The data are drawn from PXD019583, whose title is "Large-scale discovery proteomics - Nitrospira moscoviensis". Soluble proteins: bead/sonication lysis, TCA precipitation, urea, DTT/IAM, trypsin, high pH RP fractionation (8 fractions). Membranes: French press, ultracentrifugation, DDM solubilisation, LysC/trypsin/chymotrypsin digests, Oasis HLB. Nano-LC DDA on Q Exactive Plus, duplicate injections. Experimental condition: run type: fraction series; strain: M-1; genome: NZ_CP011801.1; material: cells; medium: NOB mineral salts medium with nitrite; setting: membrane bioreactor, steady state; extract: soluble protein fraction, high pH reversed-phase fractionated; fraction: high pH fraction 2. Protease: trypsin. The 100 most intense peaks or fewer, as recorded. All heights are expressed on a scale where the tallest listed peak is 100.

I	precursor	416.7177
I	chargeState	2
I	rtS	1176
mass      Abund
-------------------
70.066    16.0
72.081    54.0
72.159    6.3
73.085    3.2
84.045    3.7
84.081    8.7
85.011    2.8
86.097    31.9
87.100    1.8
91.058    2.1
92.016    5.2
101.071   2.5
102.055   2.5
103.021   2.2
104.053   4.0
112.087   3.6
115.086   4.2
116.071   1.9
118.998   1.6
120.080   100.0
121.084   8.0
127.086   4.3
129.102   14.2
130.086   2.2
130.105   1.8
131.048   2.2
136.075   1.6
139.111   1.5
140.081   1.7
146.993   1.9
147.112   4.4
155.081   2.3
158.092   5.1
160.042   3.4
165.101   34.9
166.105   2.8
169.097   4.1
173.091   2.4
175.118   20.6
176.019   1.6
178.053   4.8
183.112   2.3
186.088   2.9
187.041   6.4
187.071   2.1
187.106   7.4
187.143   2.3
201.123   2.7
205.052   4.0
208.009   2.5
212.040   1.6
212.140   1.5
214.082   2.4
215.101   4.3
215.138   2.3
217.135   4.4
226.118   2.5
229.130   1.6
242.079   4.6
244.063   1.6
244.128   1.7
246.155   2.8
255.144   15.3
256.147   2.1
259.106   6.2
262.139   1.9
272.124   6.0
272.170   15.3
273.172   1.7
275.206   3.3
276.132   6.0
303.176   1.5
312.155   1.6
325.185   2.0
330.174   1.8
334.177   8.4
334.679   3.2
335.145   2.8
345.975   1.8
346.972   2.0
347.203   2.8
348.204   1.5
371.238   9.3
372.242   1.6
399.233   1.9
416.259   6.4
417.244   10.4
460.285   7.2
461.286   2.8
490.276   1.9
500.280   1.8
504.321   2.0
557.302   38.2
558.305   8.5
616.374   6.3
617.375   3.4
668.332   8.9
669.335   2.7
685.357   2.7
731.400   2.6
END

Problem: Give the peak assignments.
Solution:
m/z 175.118: y_1 +R
m/z 272.170: y_2 +P
m/z 371.238: y_3 +V
m/z 500.280: y_4 +E
m/z 557.302: y_5 +G
m/z 685.357: y_6 +Q
m/z 276.132: b_2 +FQ
m/z 158.092: y_1-NH3
m/z 255.144: y_2-NH3
m/z 668.332: y_6-NH3
m/z 334.177: y_6-H2O 2+
m/z 259.106: b_2-NH3
m/z 187.071: internal-GE
m/z 70.066: imm P
m/z 72.081: imm V
m/z 84.045: imm E-H2O
m/z 101.071: imm Q
m/z 102.055: imm E
m/z 112.087: imm R-NH3
m/z 120.080: imm F
m/z 73.085: imm V isotope
m/z 121.084: imm F isotope
m/z 256.147: y_2-NH3 isotope
m/z 273.172: y_2 isotope
m/z 334.679: y_6-H2O 2+ isotope
m/z 372.242: y_3 isotope
m/z 558.305: y_5 isotope
m/z 669.335: y_6-NH3 isotope

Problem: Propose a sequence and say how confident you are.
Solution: FQGEVPR, 99%
Probable second peptide in the scan: VDGVITAR/2 at m/z 415.74, with b_2 215.101, y_2 246.155, b_3 272.124, y_3 347.203, y_4 460.285, y_6 616.374, y_7 731.400